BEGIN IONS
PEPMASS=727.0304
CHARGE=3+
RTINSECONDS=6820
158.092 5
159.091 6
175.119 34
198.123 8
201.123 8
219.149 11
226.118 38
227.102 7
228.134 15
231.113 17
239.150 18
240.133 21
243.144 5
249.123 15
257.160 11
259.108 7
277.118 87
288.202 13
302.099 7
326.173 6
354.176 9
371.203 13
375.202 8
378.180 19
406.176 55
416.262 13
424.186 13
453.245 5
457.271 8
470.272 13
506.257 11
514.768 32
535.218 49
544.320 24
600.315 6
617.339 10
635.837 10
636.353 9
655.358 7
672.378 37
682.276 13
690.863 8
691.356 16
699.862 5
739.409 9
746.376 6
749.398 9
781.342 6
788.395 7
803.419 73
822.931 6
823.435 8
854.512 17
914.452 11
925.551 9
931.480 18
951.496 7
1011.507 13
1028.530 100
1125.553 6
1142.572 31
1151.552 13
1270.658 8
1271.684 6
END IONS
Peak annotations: y1 +R at 175.119, y2 +L at 288.202, y3 +Q at 416.262, y4 +Q at 544.320, y5 +Q at 672.378, y6 +M at 803.419, y7 +Q at 931.480, y8 +P at 1028.530, y8²⁺ at 514.768, y9 +N at 1142.572, y10 +K at 1270.658, y10²⁺ at 635.837, y11²⁺ +Q at 699.862, y12²⁺ +V at 749.398, y13²⁺ +F at 822.931, b2 +[Gln->pyro-Glu]-QF at 259.108, b3 +F at 406.176, b4 +E at 535.218, b9 at 1151.552, y1-NH3 at 158.092, y7-NH3 at 914.452, y8-NH3 at 1011.507, y8-NH3²⁺ at 506.257, y9-NH3 at 1125.553, y11-NH3²⁺ at 691.356, a2 at 231.113, a3 at 378.180, PQ-CO internal at 198.123, PQ internal at 226.118, VQ internal at 228.134, KN internal at 243.144, FE-CO internal at 249.123, QK internal at 257.160, FE internal at 277.118, QKN internal at 371.203, FVQ internal at 375.202, FFE internal at 424.186, VQKN internal at 470.272, y13²⁺ M+1 at 823.435
Suggested sequence: [Gln->pyro-Glu]-QFFEFVQKNPQMQQQLR, probability 0.99
Modified residues: cyclisation to pyroglutamate on the N-terminus
Theoretical neutral mass: 2178.0680 Da
Share of listed intensity explained: 80%
From protein: Trigger factor (tig, Q5LR43)
Location: 389-405

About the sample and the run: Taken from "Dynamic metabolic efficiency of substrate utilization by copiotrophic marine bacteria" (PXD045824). Species in the dataset: Alteromonas macleodii and Ruegeria pomeroyi DSS-3. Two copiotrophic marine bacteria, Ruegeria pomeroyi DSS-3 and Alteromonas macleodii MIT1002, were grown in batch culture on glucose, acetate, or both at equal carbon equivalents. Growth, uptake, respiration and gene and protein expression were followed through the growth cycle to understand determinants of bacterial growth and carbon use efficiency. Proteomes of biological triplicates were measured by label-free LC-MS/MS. Sample details: strain: DSS-3; material: cells; medium: glucose + acetate. The protease here was trypsin. The experiment used Orbitrap Fusion as its mass spectrometer.